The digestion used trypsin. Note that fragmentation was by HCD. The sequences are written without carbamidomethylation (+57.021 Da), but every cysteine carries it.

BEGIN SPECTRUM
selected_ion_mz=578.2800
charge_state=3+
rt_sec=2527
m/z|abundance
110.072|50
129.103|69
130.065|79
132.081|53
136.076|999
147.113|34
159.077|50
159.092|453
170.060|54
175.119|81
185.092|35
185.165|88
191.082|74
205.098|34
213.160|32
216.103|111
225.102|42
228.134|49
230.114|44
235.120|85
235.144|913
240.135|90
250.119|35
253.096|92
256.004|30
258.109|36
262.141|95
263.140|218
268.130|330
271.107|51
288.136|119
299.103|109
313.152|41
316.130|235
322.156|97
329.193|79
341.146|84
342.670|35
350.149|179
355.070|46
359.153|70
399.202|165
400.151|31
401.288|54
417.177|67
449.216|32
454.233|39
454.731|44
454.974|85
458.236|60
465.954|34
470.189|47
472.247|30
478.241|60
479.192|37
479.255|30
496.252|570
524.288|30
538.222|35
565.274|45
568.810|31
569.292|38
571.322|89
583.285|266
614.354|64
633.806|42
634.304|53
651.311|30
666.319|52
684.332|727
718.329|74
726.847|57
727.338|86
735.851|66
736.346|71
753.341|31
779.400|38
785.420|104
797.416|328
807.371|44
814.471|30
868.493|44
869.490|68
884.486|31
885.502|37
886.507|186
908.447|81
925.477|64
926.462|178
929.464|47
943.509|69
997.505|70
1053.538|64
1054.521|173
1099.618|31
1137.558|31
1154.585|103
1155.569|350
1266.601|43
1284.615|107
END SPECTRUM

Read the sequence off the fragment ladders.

The precursor has m/z 578.2800 and charge 3+, which gives a neutral mass of 1731.818 Da.

y ladder from the C-terminus, baseline water + proton = 19.018:
y1 147.113: +128.095 = K
y2 262.141: +115.028 = D
y3 399.202: +137.061 = H
y4 496.252: +97.050 = P
y5 583.285: +87.033 = S
y6 684.332: +101.047 = T
y7 797.416: +113.084 = L/I
y8 926.462: +129.046 = possibly E
y9 997.505: +71.043 = A
y10 1054.521: +57.016 = G
y11 1155.569: +101.048 = T
y12 1284.615: +129.046 = E
Step from the final y ion to the whole peptide (MH+): 448.21 = an unassigned stretch

Here is the b series, read from the N-terminus and starting from a proton (1.007):
b2 263.140: +262.133 = a gap (could be V + Y, in either order)
b3 449.216: +186.076 = W
b(n) 807.371: +358.155 = an unassigned stretch

Result: {262.133}WETGA{129.046}LTSPHDK, incomplete where a mass is shown. L stands for leucine or isoleucine, which have the same mass.

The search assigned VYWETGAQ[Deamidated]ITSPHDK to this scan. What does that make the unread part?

- VY: calculated 262.132, observed 262.133
- Q[Deamidated]: calculated 129.043, observed 129.046
The peptide's calculated mass is 1731.810 Da.

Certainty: 99%
Explained peaks: {"y1": 147.11, "y2": 262.14, "y3": 399.20, "y4": 496.25, "y5": 583.29, "y6": 684.33, "y6++": 342.67, "y7": 797.42, "y8": 926.46, "y9": 997.51, "y10": 1054.52, "y11": 1155.57, "y12": 1284.62, "y13++": 735.85, "b2": 263.14, "b3": 449.22, "b7": 807.37, "b13++": 736.35, "y1-H2O": 129.10, "y4-H2O": 478.24, "y5-H2O": 565.27, "y6-H2O": 666.32, "y7-H2O": 779.40, "y8-H2O": 908.45, "y8-H2O++": 454.73, "y11-H2O": 1137.56, "y12-H2O": 1266.60, "y12-H2O++": 633.81, "y13-H2O++": 726.85, "b6-H2O": 718.33, "b13-H2O++": 727.34, "a2": 235.14, "int(TG)": 159.08, "int(SP)": 185.09, "int(TGA)": 230.11, "int(PH)": 235.12, "int(HD)": 253.10, "int(GAQ[Deamidated])": 258.11, "int(WE-CO)": 288.14, "int(WE)": 316.13, "int(YW-CO)": 322.16, "int(YW)": 350.15, "int(WET)": 417.18, "int(YWE)": 479.19, "Imm-H": 110.07, "Imm-Y": 136.08, "Imm-W": 159.09, "y12-H2O++ iso1": 634.30}